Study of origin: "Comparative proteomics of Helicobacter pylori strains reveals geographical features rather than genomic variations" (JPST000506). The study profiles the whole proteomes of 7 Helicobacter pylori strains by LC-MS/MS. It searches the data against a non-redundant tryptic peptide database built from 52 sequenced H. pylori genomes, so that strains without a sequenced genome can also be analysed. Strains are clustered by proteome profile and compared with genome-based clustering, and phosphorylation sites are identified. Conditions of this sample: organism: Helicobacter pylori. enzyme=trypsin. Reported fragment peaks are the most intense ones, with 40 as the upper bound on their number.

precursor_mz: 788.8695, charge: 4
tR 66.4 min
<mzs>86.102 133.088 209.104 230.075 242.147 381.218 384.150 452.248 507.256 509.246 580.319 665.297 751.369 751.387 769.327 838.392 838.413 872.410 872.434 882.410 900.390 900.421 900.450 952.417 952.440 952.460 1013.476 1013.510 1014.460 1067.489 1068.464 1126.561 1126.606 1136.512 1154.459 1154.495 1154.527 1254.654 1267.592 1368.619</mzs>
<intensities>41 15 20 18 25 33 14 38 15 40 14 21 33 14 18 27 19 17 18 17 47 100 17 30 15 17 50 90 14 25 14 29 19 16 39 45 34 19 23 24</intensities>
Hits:
- AHSNVYDLLLQVMDNATLSDNSGNQASFK (very high, 99%)
Mods: none; Mass error: -12.4 ppm; Backbone bonds with an ion: 17 of 28; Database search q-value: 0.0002; Organism: Helicobacter pylori; Neutral mass: 3151.449 Da
Assigned peaks:
  381.218 y3
  452.248 y4
  580.319 y5
  751.369 y7
  838.413 y8
  952.440 y9
  1067.489 y10
  1154.495 y11
  1267.592 y12
  1368.619 y13
  900.390 y17++
  209.104 b2
  509.246 b5
  900.421 b8
  1013.510 b9
  507.256 b9++
  1126.606 b10
  1254.654 b11
  1136.512 y11-H2O
  769.327 b7-H2O
  882.410 b8-H2O
  230.075 internal DN